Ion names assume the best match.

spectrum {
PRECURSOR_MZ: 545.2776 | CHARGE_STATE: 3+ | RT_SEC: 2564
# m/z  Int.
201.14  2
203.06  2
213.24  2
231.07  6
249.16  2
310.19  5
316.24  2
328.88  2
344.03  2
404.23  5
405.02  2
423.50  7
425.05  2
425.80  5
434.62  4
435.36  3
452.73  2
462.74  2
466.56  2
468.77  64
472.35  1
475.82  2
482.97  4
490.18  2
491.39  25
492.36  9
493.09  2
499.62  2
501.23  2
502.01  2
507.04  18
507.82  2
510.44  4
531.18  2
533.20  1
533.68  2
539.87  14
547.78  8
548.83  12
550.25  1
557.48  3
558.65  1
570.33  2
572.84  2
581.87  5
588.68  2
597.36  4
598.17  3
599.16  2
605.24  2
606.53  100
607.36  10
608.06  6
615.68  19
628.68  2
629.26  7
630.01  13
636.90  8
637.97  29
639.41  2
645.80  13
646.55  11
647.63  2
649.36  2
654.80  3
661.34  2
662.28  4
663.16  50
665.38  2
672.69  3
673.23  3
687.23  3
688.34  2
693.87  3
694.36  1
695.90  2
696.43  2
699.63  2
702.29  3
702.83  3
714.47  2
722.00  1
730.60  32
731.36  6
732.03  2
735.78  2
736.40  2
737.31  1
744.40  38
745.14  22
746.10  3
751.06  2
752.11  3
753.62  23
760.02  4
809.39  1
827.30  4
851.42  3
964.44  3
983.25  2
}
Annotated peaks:
606.53  b10^2
468.77  y11^3
663.16  b11^2
744.40  b12^2
507.04  y12^3
539.87  y8^2 or b9-H2O^2
645.80  y10^2
548.83  b9^2
636.90  y10-H2O^2
231.07  b2
310.19  y2
404.23  y6^2
760.02  y12^2
827.30  b7
203.06  a2
Likeliest peptide: DDLPDRDRIDLYK (confidence 99%)
Monoisotopic mass: 1632.8107 Da
Bond coverage: 8 of 12
Order not fixed by the main ion series: P4-D7, R8-I9

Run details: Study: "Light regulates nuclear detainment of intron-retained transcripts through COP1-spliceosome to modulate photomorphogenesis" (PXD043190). The sample under study is from Arabidopsis thaliana. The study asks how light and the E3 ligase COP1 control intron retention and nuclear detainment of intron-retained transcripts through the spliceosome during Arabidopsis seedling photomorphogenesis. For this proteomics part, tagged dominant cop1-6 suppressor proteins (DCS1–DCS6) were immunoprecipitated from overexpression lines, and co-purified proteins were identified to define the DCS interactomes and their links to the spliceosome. Enzyme: trypsin. Instrument = Orbitrap Fusion; fragmentation = HCD. Fragment masses are of low resolution, good to about 0.5 m/z.